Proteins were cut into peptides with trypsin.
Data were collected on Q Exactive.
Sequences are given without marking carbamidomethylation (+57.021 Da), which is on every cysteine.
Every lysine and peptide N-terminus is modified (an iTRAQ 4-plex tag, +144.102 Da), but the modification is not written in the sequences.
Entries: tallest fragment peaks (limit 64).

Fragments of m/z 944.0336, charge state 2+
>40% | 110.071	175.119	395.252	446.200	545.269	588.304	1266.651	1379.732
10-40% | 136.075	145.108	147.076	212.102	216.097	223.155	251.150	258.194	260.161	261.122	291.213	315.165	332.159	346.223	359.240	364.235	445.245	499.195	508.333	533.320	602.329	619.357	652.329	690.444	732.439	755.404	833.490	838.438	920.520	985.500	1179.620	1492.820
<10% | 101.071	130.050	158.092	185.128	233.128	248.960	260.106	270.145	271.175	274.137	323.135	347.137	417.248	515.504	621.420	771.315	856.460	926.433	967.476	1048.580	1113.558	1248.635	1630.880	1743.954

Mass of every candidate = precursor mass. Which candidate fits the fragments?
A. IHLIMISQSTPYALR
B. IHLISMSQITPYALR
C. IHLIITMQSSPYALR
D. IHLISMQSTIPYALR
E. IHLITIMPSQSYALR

Option: D; peptide: IHLISMQSTIPYALR. How many b and y ions match? 10 for A, 14 for B, 10 for C, 16 for D and 9 for E.

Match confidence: very strong
Fragment matches: 175.12 y_1+; 1379.73 y_12+; 1266.65 y_11+; 395.25 b_2+; 110.07 immonium H; 251.15 int HL; 619.36 y_5+; 332.16 int PYA; 145.11 cleaved tag; 602.33 y_5-NH3+; 223.16 int HL-CO; 508.33 b_3+; 258.19 b_1+; 1492.82 y_13+; 216.10 int QS; 920.52 y_8+; 136.08 immonium Y; 1179.62 y_10+; 261.12 int PY; 690.44 b_5-H2O+; 359.24 y_3+; 364.24 int HLI; 732.44 y_6+; 445.25 int LISM; 833.49 y_7+; 1048.58 y_9+; 271.18 y_2-NH3+; 158.09 y_1-NH3+; 417.25 y_7++; 621.42 b_4+; 185.13 int AL; 347.14 int SMQ; 260.11 int MQ; 1248.64 y_11-H2O+; 233.13 int PY-CO; 101.07 immonium Q